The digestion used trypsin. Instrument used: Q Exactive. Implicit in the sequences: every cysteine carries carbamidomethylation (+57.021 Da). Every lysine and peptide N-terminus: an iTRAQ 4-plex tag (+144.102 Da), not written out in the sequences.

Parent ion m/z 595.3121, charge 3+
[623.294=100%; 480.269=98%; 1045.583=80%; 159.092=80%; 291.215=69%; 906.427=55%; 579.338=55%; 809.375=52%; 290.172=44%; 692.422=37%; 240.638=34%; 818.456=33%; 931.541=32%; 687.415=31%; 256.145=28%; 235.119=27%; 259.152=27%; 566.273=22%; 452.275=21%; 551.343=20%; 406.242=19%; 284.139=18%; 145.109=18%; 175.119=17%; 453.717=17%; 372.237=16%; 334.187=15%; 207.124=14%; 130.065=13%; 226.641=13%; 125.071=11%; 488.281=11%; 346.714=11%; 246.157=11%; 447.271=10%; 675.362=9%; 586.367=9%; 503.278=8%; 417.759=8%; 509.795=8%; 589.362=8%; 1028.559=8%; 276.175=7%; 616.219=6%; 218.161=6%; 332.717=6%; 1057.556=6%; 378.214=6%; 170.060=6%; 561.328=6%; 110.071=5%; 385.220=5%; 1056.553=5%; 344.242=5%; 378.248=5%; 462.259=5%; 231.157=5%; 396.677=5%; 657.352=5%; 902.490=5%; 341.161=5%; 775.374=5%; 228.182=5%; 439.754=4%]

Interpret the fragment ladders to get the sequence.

Precursor (3+) at m/z 595.3121: neutral mass 1782.914 Da.

y series | from C-terminus | start H2O + H+ (19.018):
y1 291.215: +272.197 = K(+144.10)
y2 406.242: +115.027 = D
y3 566.273: +160.031 = C(+57.02)
y4 623.294: +57.021 = G
y5 809.375: +186.081 = W
y6 906.427: +97.052 = P
Spacing between the final y ion and MH+: 877.49 = unidentified residues

b ions: N-terminus first, starting mass one proton (1.007):
b1 246.157: +245.150 = T with the terminal +144.10
b3 480.269: +234.112 = a gap (could be A + Y, or F + S, or H + P, in either order)
b4 579.338: +99.069 = V
b5 692.422: +113.084 = L/I

Across the two ladders, b 692.422 to the complement of y 906.427: 186.08 = W

Partial sequence: T[234.112]VLWPWGCDK. L stands for leucine or isoleucine, which have the same mass.

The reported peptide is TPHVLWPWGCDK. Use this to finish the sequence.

234.112: PH, 234.112 by calculation
Its calculated mass is 1782.912 Da, and the precursor gives 1782.914.

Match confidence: 0.99
Peaks accounted for: {"291.215": "y1", "406.242": "y2", "566.273": "y3", "623.294": "y4", "809.375": "y5", "906.427": "y6", "453.717": "y6(2+)", "246.157": "b1", "480.269": "b3", "240.638": "b3(2+)", "579.338": "b4", "290.172": "b4(2+)", "692.422": "b5", "346.714": "b5(2+)", "439.754": "b6(2+)", "488.281": "b7(2+)", "396.677": "y5-NH3(2+)", "462.259": "b3-H2O", "561.328": "b4-H2O", "218.161": "a1", "452.275": "a3", "551.343": "a4", "207.124": "internal-PH-CO", "235.119": "internal-PH", "256.145": "internal-WP-CO", "284.139": "internal-WP", "334.187": "internal-PHV", "341.161": "internal-PWG", "447.271": "internal-PHVL", "616.219": "internal-PWGCD", "110.071": "imm(H)", "159.092": "imm(W)", "145.109": "whole tag"}